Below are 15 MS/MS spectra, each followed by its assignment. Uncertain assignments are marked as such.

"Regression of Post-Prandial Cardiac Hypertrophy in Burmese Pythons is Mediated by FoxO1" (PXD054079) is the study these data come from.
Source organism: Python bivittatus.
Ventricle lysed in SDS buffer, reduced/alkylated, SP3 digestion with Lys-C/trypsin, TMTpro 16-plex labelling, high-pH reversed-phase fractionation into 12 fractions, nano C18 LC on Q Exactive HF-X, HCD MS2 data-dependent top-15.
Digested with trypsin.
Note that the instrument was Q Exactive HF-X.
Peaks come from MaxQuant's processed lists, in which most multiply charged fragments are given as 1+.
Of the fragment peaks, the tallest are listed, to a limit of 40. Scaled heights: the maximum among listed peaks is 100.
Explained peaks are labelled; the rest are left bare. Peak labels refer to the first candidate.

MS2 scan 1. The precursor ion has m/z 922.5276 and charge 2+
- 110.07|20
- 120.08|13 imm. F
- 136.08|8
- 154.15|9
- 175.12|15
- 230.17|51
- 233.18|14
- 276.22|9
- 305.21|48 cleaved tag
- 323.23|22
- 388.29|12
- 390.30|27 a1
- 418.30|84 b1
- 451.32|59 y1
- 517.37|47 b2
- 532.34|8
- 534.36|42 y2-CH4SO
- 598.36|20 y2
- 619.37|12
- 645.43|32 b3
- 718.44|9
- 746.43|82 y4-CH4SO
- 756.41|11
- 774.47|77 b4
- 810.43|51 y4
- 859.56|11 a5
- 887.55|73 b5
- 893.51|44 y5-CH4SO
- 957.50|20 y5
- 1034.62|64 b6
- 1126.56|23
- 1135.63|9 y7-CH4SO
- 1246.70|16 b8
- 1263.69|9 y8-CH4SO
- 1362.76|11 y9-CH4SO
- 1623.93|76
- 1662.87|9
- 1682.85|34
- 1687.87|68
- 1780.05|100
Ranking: {"(tmtpro)-LVQEIFPDM(ox)K(tmtpro)": "99%"}
Theoretical neutral mass: 1843.0411 Da
Explained intensity: 62%
Protein match: Retinol dehydrogenase 8-like (LOC103058237, A0A9F2R283)
Stretches of unproven order: P7-D8

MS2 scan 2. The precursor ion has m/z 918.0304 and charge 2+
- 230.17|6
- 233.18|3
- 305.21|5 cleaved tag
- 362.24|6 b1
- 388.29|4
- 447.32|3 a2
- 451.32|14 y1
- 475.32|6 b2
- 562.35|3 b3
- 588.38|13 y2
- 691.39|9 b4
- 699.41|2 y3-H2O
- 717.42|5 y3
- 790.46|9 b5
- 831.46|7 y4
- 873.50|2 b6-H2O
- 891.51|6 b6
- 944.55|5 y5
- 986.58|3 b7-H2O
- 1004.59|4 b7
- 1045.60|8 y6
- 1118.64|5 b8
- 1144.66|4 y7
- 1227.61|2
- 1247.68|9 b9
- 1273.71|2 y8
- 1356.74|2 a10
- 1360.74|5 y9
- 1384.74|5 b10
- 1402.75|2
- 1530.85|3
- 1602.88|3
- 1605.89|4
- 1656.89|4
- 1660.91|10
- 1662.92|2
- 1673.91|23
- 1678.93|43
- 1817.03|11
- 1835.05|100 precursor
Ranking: {"(tmtpro)-GISEVTLNEHK(tmtpro)": "99%"}
Theoretical neutral mass: 1834.0446 Da
Explained intensity: 67%
Protein match: Heat shock protein beta-2 isoform X1 (HSPB2, A0A9F2Q377)
Stretches of unproven order: none

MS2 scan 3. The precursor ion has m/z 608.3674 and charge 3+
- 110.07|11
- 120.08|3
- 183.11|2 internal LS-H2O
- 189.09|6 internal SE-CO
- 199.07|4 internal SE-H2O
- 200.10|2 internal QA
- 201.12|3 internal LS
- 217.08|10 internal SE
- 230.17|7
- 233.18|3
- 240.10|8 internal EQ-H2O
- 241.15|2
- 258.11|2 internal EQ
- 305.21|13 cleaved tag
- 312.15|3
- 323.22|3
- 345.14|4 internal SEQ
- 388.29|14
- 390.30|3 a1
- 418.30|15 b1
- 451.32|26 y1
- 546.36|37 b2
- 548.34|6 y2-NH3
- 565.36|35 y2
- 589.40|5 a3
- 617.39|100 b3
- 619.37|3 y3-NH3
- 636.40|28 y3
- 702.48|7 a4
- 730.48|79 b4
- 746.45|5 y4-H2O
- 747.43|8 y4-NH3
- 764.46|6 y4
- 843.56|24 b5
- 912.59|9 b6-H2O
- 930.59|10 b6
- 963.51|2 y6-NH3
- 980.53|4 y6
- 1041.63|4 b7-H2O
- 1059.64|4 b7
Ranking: {"(tmtpro)-LQALLSEQANK(tmtpro)": "99%"}
Theoretical neutral mass: 1822.0809 Da
Explained intensity: 91%
Protein match: Kinectin isoform X1 (KTN1, A0A9F2NVD8)
Stretches of unproven order: none

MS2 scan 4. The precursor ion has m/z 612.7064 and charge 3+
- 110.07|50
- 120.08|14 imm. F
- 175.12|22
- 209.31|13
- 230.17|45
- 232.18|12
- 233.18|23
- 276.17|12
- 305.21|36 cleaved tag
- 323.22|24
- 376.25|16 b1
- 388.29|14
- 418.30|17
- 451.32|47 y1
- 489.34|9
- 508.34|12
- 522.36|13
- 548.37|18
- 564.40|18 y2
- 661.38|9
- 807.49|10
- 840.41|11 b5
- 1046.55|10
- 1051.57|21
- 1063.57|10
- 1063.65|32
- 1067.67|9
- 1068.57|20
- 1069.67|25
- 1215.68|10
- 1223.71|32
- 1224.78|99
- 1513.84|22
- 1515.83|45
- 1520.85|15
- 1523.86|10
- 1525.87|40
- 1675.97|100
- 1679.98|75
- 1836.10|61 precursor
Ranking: {"(tmtpro)-AFSDDK(tmtpro)LK(tmtpro)": "90%"}
Theoretical neutral mass: 1835.0974 Da
Explained intensity: 19%
Protein match: Transgelin (TAGLN2, A0A9F2R9M1)
Stretches of unproven order: F2-D5

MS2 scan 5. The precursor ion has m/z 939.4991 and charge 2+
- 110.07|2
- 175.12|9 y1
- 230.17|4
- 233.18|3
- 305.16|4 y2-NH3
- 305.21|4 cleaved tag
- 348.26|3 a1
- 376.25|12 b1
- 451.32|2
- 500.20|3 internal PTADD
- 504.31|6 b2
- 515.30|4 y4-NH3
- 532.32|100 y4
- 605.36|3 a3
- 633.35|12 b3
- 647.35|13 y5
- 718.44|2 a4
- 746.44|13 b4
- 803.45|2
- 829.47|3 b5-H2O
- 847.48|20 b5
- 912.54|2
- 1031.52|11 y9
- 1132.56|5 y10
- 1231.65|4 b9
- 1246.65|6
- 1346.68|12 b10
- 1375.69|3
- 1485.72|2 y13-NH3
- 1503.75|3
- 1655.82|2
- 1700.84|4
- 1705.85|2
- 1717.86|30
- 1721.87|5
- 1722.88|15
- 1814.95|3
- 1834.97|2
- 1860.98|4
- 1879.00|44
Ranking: {"(tmtpro)-AQELTPTADDPIFR": "99%"}
Theoretical neutral mass: 1876.9855 Da
Explained intensity: 64%
Protein match: Probable carboxypeptidase X1 (CPXM1, A0A9F2RCA7)
Stretches of unproven order: P6-D9, P11-F13

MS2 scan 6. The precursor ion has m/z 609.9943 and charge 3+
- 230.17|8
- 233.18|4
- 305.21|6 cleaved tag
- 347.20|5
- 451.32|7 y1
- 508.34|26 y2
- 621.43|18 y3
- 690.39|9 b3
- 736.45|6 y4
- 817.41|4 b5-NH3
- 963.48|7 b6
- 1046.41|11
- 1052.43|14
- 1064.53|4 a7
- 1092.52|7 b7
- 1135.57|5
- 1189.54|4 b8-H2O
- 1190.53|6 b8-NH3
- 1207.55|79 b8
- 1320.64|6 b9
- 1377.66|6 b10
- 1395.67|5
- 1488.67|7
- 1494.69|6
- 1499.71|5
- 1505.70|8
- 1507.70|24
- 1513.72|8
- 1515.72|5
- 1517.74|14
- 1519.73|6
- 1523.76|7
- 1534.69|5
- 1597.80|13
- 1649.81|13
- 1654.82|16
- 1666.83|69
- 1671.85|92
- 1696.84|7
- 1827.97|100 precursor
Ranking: {"(tmtpro)-NRDGSEEDIGK(tmtpro)": "99%"}
Theoretical neutral mass: 1826.9620 Da
Explained intensity: 45%
Protein match: Caspase-14 (CASP14, A0A9F2R169)
Stretches of unproven order: N1-D3, G4-E6

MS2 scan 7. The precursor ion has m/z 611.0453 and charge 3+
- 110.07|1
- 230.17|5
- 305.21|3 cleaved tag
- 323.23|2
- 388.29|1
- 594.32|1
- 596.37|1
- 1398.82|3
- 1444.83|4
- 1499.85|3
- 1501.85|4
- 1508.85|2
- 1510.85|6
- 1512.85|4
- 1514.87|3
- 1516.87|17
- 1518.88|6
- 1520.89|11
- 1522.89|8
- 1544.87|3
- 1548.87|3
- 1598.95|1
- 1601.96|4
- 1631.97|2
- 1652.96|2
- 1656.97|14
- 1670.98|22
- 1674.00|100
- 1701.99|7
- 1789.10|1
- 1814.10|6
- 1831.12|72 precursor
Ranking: {"(tmtpro)-K(tmtpro)QTEREK(tmtpro)": "60%"}

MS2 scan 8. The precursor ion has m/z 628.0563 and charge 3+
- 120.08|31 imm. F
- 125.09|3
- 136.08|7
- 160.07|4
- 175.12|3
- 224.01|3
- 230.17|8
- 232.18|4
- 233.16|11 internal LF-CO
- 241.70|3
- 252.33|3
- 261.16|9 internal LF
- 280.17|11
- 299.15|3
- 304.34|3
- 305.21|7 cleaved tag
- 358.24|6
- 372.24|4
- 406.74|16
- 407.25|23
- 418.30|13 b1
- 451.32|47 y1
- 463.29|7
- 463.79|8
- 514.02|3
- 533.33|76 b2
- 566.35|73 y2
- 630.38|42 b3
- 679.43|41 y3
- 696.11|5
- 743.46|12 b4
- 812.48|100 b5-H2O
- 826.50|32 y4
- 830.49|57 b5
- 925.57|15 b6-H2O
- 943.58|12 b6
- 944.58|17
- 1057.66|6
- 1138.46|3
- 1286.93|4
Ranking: {"(tmtpro)-LDPISLLFLDK(tmtpro)": "99%"}
Theoretical neutral mass: 1881.1472 Da
Explained intensity: 79%
Protein match: Bone morphogenetic protein 10 (BMP10, A0A9F2WHM5)
Stretches of unproven order: none

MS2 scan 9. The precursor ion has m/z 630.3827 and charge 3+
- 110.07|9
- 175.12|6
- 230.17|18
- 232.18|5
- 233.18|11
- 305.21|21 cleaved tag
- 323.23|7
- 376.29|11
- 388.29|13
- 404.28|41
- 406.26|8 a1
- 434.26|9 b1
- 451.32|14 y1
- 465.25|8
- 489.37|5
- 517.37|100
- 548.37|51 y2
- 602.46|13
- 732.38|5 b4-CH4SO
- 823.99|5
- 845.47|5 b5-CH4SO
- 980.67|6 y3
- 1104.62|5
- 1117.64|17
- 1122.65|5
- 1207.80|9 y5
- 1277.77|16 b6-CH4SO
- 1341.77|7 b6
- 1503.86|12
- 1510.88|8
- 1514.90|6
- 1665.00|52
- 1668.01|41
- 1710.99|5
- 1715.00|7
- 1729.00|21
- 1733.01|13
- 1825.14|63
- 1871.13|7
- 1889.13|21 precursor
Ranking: {"(tmtpro)-EM(ox)TNLK(tmtpro)PK(tmtpro)": "99%"}
Theoretical neutral mass: 1888.1274 Da
Explained intensity: 25%
Protein match: Transcription elongation factor SPT5 (SUPT5H, A0A9F2W8U4)
Stretches of unproven order: M2-T3, N4-L5

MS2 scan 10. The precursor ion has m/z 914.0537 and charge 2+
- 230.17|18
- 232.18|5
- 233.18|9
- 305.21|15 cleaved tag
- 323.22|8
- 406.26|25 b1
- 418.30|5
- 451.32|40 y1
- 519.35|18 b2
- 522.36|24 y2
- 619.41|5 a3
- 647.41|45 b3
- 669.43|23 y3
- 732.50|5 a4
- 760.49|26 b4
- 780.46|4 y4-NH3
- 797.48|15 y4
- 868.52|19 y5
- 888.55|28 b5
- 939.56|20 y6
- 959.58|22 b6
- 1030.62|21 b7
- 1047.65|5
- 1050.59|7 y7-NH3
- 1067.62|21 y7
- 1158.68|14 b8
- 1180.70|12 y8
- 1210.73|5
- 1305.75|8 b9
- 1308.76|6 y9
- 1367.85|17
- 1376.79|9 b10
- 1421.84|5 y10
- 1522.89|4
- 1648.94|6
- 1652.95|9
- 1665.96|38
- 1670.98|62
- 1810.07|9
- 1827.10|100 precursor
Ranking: {"(tmtpro)-TLQIQAAQFAK(tmtpro)": "99%"}
Theoretical neutral mass: 1826.0911 Da
Explained intensity: 73%
Protein match: Biogenesis of lysosome-related organelles complex 1 subunit 1 (BLOC1S1, A0A9F2R3Y9)
Stretches of unproven order: none

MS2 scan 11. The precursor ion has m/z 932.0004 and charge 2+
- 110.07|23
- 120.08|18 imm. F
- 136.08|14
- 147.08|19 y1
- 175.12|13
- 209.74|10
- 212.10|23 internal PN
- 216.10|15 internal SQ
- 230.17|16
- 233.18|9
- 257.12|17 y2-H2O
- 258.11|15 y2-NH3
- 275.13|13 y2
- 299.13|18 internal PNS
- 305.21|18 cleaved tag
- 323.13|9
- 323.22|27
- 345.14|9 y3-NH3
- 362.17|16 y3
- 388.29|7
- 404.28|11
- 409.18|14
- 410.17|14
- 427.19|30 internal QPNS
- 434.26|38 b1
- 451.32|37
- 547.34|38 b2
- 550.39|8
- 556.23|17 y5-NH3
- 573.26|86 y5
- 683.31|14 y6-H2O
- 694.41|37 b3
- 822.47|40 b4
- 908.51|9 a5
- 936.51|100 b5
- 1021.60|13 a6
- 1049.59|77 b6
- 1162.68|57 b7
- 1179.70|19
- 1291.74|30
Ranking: {"(tmtpro)-EIFQNILQPNSQQ": "99%"}
Theoretical neutral mass: 1861.9859 Da
Explained intensity: 74%
Protein match: Leucine-rich repeat-containing protein 59 (LRRC59, A0A9F5IYX0)
Stretches of unproven order: P9-N10

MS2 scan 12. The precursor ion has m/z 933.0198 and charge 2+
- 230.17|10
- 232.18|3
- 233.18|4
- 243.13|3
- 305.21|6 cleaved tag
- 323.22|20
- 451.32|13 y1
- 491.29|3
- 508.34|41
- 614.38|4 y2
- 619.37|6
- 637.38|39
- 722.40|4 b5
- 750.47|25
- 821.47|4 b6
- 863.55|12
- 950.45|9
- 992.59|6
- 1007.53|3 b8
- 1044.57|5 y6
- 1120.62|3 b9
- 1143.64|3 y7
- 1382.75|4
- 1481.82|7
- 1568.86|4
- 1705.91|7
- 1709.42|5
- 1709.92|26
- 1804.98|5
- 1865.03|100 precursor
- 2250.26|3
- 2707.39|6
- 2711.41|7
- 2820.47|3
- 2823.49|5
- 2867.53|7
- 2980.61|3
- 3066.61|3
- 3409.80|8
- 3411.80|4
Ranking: {"(tmtpro)-SSGSVVGELMYK(tmtpro)": "90%"}
Theoretical neutral mass: 1864.0261 Da
Explained intensity: 33%
Protein match: Calcium-binding mitochondrial carrier protein Aralar1 (SLC25A12, A0A9F2QY69)
Stretches of unproven order: S1-V5, G7-E8

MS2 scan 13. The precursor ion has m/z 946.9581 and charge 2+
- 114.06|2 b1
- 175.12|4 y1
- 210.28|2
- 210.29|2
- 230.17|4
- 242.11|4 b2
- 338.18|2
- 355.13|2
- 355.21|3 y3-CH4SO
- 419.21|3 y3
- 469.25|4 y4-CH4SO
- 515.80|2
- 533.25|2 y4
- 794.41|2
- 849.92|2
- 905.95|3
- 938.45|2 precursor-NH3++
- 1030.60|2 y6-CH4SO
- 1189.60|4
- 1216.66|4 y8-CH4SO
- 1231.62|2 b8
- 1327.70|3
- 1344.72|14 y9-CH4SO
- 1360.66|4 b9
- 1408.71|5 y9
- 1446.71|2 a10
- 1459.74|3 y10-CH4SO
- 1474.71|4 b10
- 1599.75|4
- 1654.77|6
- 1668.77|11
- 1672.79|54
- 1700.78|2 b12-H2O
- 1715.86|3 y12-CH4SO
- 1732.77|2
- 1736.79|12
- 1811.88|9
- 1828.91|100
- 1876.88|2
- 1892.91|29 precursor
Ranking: {"(ac)-AQQDQGEK(tmtpro)ENPM(ox)R": "90%"}
Theoretical neutral mass: 1891.9019 Da
Explained intensity: 30%
Protein match: Large ribosomal subunit protein uL5 (RPL11, A0A9F2QYA2)
Stretches of unproven order: Q3-D4, Q5-K8, P11-M12

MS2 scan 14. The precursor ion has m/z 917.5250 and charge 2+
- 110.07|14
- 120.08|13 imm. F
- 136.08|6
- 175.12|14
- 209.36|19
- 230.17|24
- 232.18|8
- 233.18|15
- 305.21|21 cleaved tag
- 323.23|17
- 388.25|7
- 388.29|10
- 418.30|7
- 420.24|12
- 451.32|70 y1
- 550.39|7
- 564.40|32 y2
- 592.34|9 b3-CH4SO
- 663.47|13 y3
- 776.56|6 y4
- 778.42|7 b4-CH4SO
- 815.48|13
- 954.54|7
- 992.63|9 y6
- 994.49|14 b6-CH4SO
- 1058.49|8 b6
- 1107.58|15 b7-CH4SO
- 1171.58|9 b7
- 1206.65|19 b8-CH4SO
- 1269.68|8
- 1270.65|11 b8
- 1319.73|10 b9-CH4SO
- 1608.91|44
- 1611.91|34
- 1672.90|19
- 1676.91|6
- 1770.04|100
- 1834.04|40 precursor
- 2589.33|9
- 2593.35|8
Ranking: {"(tmtpro)-M(ox)GFWSELVLK(tmtpro)": "99%"}
Theoretical neutral mass: 1833.0356 Da
Explained intensity: 43%
Protein match: Charged multivesicular body protein 7 (CHMP7, A0A9F2QBG7)
Stretches of unproven order: M1-W4, S5-E6

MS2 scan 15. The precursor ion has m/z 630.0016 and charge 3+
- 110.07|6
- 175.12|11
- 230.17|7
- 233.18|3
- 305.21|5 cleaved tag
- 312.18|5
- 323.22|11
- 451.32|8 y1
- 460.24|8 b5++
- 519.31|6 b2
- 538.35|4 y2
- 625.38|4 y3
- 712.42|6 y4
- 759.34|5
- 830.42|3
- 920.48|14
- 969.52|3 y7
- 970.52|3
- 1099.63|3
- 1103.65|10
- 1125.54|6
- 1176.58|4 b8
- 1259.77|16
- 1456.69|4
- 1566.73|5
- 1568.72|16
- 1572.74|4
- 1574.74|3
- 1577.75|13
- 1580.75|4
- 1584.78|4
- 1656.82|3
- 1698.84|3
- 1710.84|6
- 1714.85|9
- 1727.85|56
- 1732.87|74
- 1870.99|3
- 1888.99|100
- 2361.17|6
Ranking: {"(tmtpro)-VDREDGAESSSK(tmtpro)": "90%"}
Theoretical neutral mass: 1886.9831 Da
Explained intensity: 10%
Protein match: Small G protein signaling modulator 3 (SGSM3, A0A9F2NG63)
Stretches of unproven order: V1-D2, R3-D5, G6-E8